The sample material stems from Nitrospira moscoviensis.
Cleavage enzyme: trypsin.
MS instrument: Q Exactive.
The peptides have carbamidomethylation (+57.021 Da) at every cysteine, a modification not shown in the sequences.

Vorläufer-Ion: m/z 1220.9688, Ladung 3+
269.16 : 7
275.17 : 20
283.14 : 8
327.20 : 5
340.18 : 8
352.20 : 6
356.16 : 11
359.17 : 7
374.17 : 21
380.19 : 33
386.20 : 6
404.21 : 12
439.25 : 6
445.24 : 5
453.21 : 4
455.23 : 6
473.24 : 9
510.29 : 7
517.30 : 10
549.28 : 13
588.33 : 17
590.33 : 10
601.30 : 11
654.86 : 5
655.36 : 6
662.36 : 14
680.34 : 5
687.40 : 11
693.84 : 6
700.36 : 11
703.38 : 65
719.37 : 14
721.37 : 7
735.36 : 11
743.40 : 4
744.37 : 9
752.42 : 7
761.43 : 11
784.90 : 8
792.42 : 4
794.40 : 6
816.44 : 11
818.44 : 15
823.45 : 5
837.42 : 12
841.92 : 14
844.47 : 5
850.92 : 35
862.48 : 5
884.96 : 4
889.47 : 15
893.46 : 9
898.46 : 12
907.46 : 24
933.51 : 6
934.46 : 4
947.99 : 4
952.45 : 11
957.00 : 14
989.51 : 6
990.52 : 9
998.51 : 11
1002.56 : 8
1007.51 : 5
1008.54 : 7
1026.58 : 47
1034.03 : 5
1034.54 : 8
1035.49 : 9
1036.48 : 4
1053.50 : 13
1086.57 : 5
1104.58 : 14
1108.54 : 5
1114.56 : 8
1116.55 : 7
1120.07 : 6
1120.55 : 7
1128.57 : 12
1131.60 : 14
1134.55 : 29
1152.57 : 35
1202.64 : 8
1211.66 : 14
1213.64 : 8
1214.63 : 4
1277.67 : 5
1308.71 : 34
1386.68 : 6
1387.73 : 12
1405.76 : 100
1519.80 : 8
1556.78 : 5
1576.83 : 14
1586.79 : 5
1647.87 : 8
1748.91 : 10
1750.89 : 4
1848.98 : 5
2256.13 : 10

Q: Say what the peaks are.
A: [(275.17, "y3 +AGK"), (404.21, "y4 +E"), (517.30, "y5 +L"), (588.33, "y6 +A"), (687.40, "y7 +V"), (816.44, "y8 +E"), (1026.58, "y10 +PI"), (1211.66, "y12 +GQ"), (1308.71, "y13 +P"), (654.86, "y13^2"), (1405.76, "y14 +P"), (703.38, "y14^2"), (1519.80, "y15 +N"), (1576.83, "y16 +G"), (1647.87, "y17 +A"), (1748.91, "y18 +T"), (374.17, "b3 +ELM"), (473.24, "b4 +V"), (601.30, "b5 +Q"), (700.36, "b6 +V"), (837.42, "b7 +H"), (952.45, "b8 +D"), (1053.50, "b9 +T"), (1152.57, "b10 +V"), (1386.68, "b12 +PH"), (693.84, "b12^2"), (744.37, "b13^2 +T"), (1586.79, "b14 +V"), (850.92, "b15^2 +N"), (907.46, "b16^2 +I"), (957.00, "b17^2 +V"), (1007.51, "b18^2 +T"), (2256.13, "b21 +AGN"), (1128.57, "b21^2"), (386.20, "y4-18"), (356.16, "b3-18"), (455.23, "b4-18"), (1035.49, "b9-18"), (1134.55, "b10-18"), (735.36, "b13-18^2"), (784.90, "b14-18^2"), (841.92, "b15-18^2"), (898.46, "b16-18^2"), (947.99, "b17-18^2"), (998.51, "b18-18^2"), (1034.03, "b19-18^2"), (1120.07, "b21-17^2"), (445.24, "a4"), (283.14, "int. PGQ"), (327.20, "int. VQV"), (340.18, "int. PIE"), (359.17, "int. MVQ"), (380.19, "int. PPGQ"), (439.25, "int. PIEV"), (510.29, "int. PIEVA"), (549.28, "int. PHTVN"), (590.33, "int. PPGQPI"), (662.36, "int. PHTVNI"), (655.36, "y13^2 13C"), (1034.54, "b19-18^2 13C")]

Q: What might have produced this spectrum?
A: ELMVQVHDTVPHTVNIVTAGNPPGQPIEVALEAGK
Confidence: 99%

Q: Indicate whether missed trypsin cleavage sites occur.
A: No, none.